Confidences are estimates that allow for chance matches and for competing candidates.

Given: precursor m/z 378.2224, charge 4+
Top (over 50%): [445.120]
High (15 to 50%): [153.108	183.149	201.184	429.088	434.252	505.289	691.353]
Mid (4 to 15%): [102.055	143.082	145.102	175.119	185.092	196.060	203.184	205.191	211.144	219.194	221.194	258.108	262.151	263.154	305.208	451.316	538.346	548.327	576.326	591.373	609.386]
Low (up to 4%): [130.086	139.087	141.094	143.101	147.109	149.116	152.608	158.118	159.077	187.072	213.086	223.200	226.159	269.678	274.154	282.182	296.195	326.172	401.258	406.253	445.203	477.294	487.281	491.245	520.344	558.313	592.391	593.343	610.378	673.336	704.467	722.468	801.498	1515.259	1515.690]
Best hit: [+304.2054]-EAADPLASK[+304.2054]
Posterior probability: 99%
Also possible: none close
Molecular formula: C52[13C]14H112N16[15N]2O21 | Theoretical neutral mass: 1508.8660 Da | Error: -3.6 ppm | Protein match: Coatomer subunit beta (Copb1, P23514)
Ions assigned: 102.055 = imm(E), 226.159 = y1²⁺, 258.108 = int(AAD), 269.678 = y2²⁺, 282.182 = int(PLA), 296.195 = y3-H2O²⁺, 305.208 = cleaved tag, 326.172 = int(DPL), 401.258 = y5-H2O²⁺, 406.253 = a1, 434.252 = b1, 451.316 = y1, 477.294 = a2, 487.281 = b2-H2O, 505.289 = b2, 520.344 = y2-H2O, 538.346 = y2, 548.327 = a3, 558.313 = b3-H2O, 576.326 = b3, 591.373 = y3-H2O, 609.386 = y3, 673.336 = b4-H2O, 691.353 = b4, 704.467 = y4-H2O, 722.468 = y4, 801.498 = y5-H2O

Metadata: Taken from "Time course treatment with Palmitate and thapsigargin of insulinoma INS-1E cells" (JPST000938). Source organism: Rattus rattus. The sample: material: INS-1E insulinoma cells; strain: INS-1E. Proteolytic enzyme: trypsin. Fragmentation: HCD; instrument: LTQ Orbitrap Velos.